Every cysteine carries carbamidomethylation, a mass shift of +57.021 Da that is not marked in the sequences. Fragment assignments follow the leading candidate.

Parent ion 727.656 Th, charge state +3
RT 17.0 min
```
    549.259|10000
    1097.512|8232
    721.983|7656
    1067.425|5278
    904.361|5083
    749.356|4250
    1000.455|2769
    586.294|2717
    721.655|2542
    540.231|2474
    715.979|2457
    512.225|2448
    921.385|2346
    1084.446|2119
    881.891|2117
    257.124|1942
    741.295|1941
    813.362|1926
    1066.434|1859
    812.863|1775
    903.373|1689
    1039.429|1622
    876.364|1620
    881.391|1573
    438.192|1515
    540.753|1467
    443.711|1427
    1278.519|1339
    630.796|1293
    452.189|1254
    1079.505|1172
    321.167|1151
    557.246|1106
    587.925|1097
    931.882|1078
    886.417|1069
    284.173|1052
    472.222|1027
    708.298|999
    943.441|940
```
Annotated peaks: 284.173 (y(2) +HK), 586.294 (y(5) +SQS), 749.356 (y(6) +Y), 886.417 (y(7) +H), 443.711 (y(7)^2), 943.441 (y(8) +G), 472.222 (y(8)^2), 1000.455 (y(9) +G), 1097.512 (y(10) +P), 549.259 (y(10)^2), 630.796 (y(11)^2 +Y), 812.863 (y(15)^2), 881.391 (y(16)^2 +H), 257.124 (b(3) +QGA), 557.246 (b(5) +YH), 921.385 (b(9)), 1084.446 (b(10) +Y), 1079.505 (y(10)-H2O), 741.295 (b(8)-NH3), 903.373 (b(9)-H2O), 904.361 (b(9)-NH3), 452.189 (b(9)-H2O^2), 1066.434 (b(10)-H2O), 1067.425 (b(10)-NH3), 1278.519 (b(13)-NH3), 708.298 (b(14)-NH3^2), 721.655 (parent-H2O^3), 721.983 (parent-NH3^3), 512.225 (int. PGGHY), 813.362 (y(15)^2 isotope), 881.891 (y(16)^2 isotope)
Rank 1: QGAYHGSGYYPGGHYSQSHK
Reliability: 0.99
Modified residues: none
Chemical formula: C97H129N29O30
Monoisotopic mass: 2179.9460 Da
Intensity explained: 85%
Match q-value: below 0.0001
Order not fixed by the main ion series: Q1-A3, G6-Y9, S16-S18, H19-K20

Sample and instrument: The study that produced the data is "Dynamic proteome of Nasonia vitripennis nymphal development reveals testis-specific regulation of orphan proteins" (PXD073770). Sample source (organism): Nasonia vitripennis. Digestion: trypsin. The instrument was Q Exactive HF.